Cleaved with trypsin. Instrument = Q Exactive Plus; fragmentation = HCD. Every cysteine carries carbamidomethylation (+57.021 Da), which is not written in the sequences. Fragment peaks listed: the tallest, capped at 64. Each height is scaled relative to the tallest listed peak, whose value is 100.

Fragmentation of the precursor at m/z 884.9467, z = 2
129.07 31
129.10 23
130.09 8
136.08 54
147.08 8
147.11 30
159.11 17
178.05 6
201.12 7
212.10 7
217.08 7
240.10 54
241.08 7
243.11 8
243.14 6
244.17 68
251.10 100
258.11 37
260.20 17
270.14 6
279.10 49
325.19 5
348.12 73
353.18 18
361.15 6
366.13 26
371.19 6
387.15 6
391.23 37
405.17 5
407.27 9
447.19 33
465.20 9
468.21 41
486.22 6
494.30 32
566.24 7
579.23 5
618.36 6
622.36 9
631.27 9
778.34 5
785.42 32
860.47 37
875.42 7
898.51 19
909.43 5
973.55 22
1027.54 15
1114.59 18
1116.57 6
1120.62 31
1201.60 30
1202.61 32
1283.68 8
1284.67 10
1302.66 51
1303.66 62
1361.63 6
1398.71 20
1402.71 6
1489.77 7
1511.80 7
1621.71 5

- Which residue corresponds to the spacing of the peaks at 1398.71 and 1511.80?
  A difference of 113.09 is observed; it matches leucine or isoleucine (L/I), residue mass 113.08.

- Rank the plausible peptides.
  EQIDYFINQNLFPK
Probability correct: 0.99

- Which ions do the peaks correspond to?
  y1-H2O: 129.10
y1-NH3: 130.09
Y immonium: 136.08
y1: 147.11
b2-H2O: 240.10
b2-NH3: 241.08
y2: 244.17
b2: 258.11
b3-H2O: 353.18
b3: 371.19
y3: 391.23
b4-H2O: 468.21
b4: 486.22
y5: 618.36
b5-H2O: 631.27
b6-H2O: 778.34
y7: 860.47
b7: 909.43
y8: 973.55
y9: 1120.62
y10: 1283.68
y10+i: 1284.67
b11-NH3: 1361.63
y11: 1398.71
y12: 1511.80
Another precursor seems to contribute: DYSVTSSEIYQSFLK, 2+, precursor 883.93. Ions: y2 260.20, b2 279.10, b3 366.13, y3 407.27, b4 465.20, y4 494.30, b5 566.24, y5 622.36, y6 785.42, y7 898.51, y8 1027.54, y9 1114.59, y11 1302.66